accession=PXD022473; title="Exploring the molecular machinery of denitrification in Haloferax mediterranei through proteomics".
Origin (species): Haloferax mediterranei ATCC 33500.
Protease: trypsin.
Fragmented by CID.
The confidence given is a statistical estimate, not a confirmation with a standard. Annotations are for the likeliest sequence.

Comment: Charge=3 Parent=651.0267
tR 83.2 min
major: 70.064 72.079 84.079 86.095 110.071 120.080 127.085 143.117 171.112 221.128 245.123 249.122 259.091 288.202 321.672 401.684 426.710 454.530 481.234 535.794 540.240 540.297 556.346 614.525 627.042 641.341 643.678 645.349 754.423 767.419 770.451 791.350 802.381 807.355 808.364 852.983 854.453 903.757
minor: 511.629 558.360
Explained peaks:
y2: 288.20
y4: 540.30
y5: 641.34
y6: 754.42
b2: 249.12
b8: 854.45
a2: 221.13
parent-NH3³⁺: 645.35
AV-CO internal: 143.12
AV internal: 171.11
immonium P: 70.06
immonium V: 72.08
immonium L/I: 86.10
immonium H: 110.07
immonium F: 120.08
Sequence: TFAVNHLAPFVLTHDLR, probability 0.90
Modifications: none
Formula: C91H139N25O23
Bonds covered: 6 of 16
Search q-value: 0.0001
Precursor neutral mass: 1950.058 Da
Order not shown by the fragments: T1-F2, A3-A8, P9-V11, H14-D15, L16-R17